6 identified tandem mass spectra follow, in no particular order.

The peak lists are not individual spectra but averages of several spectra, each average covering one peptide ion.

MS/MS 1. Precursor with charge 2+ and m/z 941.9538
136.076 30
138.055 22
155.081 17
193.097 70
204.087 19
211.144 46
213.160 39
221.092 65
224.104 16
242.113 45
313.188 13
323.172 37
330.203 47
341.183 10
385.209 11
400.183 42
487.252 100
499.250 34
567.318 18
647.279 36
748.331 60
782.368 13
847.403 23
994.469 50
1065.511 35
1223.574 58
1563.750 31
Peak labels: 136.076: imm. Y; 155.081: internal PG; 193.097: a2+; 221.092: b2+; 224.104: internal PGS-H2O; 242.113: internal PGS; 341.183: internal VPGS; 487.252: y4+; 499.250: internal PGSVSA; 647.279: y5+; 748.331: y6+; 847.403: y7+; 994.469: y8+; 1065.511: y9+; 1223.574: y11+; 1563.750: y15+
Peptide matches:
- GYVPGSVSAAFVTC(+57.02)PNEK - very strong
Elemental formula: C83H127N21O27S; Explained intensity: 69%; Organism: Homo sapiens

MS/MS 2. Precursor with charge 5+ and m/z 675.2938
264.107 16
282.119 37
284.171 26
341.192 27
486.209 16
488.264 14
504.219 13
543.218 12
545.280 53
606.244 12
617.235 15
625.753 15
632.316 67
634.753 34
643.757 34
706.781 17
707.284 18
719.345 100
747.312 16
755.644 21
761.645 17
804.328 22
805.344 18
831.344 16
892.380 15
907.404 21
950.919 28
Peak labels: 264.107: b3-H2O+; 282.119: b3+; 284.171: y2+; 341.192: y3+; 486.209: internal YGQH; 488.264: y4+; 543.218: b11++; 545.280: y5+; 606.244: b13-H2O++; 632.316: y6+; 634.753: b14-H2O++; 643.757: b14++; 719.345: y7+; 761.645: b24+++; 804.328: b8+; 805.344: b8+ 13C; 907.404: y19++; 950.919: y20++
Peptide matches:
- GHSSSYGQHGSGSGWSSSNGPHGSVSGQSSGFGHK - strong
Elemental formula: C139H198N48O52; Explained intensity: 79%; Organism: Homo sapiens

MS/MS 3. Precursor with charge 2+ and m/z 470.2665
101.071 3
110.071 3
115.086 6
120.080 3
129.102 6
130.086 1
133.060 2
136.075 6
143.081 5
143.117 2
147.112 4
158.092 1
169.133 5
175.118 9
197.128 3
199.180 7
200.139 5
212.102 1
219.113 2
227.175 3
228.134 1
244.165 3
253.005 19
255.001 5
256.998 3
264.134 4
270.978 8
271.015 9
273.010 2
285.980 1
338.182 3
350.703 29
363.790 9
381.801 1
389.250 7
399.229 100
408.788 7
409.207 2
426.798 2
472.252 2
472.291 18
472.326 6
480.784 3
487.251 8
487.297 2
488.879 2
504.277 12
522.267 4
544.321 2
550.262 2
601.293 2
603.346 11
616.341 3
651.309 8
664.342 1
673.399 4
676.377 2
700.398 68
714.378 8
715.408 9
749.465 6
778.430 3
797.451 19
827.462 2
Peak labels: 115.086: a2+; 143.081: b2+; 158.092: y1-NH3+; 169.133: internal PV-CO; 175.118: y1+; 197.128: internal PV; 350.703: y6++; 389.250: y3+; 399.229: y7++; 409.207: internal PPVD; 487.251: y4-NH3+; 504.277: y4+; 603.346: y5+; 700.398: y6+; 797.451: y7+
Peptide matches:
- AAPPVDLTR - very strong
Elemental formula: C41H70N12O13; Explained intensity: 57%; Organism: Homo sapiens

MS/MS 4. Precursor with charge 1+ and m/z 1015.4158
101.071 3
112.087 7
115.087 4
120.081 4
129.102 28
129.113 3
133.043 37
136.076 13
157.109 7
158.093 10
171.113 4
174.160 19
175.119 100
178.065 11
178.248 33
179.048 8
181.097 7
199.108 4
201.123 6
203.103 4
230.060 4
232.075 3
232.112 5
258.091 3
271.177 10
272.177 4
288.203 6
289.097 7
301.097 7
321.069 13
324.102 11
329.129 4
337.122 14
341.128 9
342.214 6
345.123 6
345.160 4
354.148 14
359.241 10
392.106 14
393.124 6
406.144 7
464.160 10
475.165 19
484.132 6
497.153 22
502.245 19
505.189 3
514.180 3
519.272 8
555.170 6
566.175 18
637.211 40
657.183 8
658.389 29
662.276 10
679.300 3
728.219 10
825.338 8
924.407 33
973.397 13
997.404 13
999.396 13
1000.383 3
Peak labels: 112.087: imm. R-NH3; 129.113: imm. R; 133.043: imm. C(cam); 136.076: imm. Y; 157.109: y1-H2O+; 175.119: y1+; 288.203: y2+; 337.122: b2+; 345.160: internal C(+57.02)AL; 359.241: y3+; 392.106: internal C(+57.02)C(+57.02)A; 484.132: internal YC(+57.02)C(+57.02); 497.153: b3+; 502.245: y4-NH3+; 505.189: internal C(+57.02)C(+57.02)AL; 519.272: y4+; 555.170: internal YC(+57.02)C(+57.02)A; 657.183: b4+; 662.276: y5-NH3+; 679.300: y5+; 728.219: b5+; 825.338: y6-NH3+; 997.404: parent-H2O+
Peptide matches:
- (+42.01)-MYC(+57.02)C(+57.02)ALR - very strong
Elemental formula: C41H66N12O12S3; Explained intensity: 43%; Organism: Homo sapiens

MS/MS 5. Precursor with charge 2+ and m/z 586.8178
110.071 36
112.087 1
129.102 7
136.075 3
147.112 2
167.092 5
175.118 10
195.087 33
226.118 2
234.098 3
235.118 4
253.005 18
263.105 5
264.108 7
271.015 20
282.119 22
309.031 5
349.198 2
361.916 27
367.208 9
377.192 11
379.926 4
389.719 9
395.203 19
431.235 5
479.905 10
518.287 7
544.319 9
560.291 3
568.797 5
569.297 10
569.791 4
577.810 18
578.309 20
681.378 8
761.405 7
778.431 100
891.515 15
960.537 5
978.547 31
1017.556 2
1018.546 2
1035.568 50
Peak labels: 110.071: imm. H; 112.087: imm. R-NH3; 167.092: a2+; 175.118: y1+; 195.087: b2+; 235.118: internal PH; 264.108: b3-H2O+; 282.119: b3+; 367.208: a4+; 377.192: b4-H2O+; 389.719: y6++; 395.203: b4+; 431.235: y3+; 518.287: y9++; 544.319: y4+; 577.810: parent-H2O++; 578.309: parent-NH3++; 681.378: y5+; 761.405: y6-NH3+; 778.431: y6+; 891.515: y7+; 960.537: y8-H2O+; 978.547: y8+; 1017.556: y9-H2O+; 1018.546: y9-NH3+; 1035.568: y9+
Peptide matches:
- HGSLPHLQQR - very strong
Elemental formula: C50H81N19O14; Explained intensity: 78%; Organism: Homo sapiens

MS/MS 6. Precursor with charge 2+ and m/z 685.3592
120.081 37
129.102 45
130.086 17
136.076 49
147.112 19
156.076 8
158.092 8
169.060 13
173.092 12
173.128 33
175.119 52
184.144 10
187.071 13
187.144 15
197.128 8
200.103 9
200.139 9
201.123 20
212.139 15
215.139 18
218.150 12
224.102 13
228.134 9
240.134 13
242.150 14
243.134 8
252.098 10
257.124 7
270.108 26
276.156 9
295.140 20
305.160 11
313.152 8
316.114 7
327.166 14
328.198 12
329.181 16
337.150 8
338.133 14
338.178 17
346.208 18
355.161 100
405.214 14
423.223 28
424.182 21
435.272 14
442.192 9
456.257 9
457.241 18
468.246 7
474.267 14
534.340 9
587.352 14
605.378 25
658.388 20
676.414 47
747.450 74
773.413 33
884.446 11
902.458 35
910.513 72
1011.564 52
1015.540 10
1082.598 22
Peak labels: 120.081: imm. F; 136.076: imm. Y; 158.092: y1-NH3+; 169.060: b2-H2O+; 173.092: internal TA; 175.119: y1+; 187.071: b2+; 242.150: internal AAV; 270.108: b3-H2O+; 305.160: y2-NH3+; 435.272: y3+; 442.192: b5-H2O+; 534.340: y4+; 605.378: y5+; 676.414: y6+; 747.450: y7+; 910.513: y8+; 1011.564: y9+; 1082.598: y10+
Peptide matches:
- EGTATYAAAVLFR - very strong
Elemental formula: C62H96N16O19; Explained intensity: 42%; Organism: Homo sapiens

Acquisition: Species: Homo sapiens. The experiment used HCD for fragmentation.